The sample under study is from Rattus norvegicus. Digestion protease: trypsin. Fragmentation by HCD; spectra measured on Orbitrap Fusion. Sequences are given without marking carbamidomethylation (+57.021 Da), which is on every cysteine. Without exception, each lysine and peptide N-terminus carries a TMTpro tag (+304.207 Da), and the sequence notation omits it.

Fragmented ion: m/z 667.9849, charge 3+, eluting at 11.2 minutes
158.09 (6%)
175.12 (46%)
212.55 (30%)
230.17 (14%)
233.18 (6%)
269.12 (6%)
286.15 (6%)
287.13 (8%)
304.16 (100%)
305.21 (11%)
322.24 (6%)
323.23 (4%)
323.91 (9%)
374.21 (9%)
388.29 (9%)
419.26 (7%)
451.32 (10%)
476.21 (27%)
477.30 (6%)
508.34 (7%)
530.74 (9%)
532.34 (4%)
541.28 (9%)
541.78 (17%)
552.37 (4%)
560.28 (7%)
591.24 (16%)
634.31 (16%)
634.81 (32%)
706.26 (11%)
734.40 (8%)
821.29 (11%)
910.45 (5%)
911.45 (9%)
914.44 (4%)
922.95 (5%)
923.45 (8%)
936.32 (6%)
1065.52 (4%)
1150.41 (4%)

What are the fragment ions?
y1 +R = 175.12; y2 +E = 304.16; y4 +GD = 476.21; y5 +D = 591.24; y6 +D = 706.26; y7 +D = 821.29; y8 +D = 936.32; y10 +VD = 1150.41; y1-NH3 = 158.09; y2-H2O = 286.15; y2-NH3 = 287.13; intact tag = 305.21

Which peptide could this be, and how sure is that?
KDVDDDDDGDER
Chance of being right: 99%
Could also be: none
Looks chimeric with: GGLSDGEGPPGGRGEAQR (3+, m/z 667.67): y3 = 374.21; b2 = 419.26; b3 = 532.34; y5 = 560.28; b5 = 734.40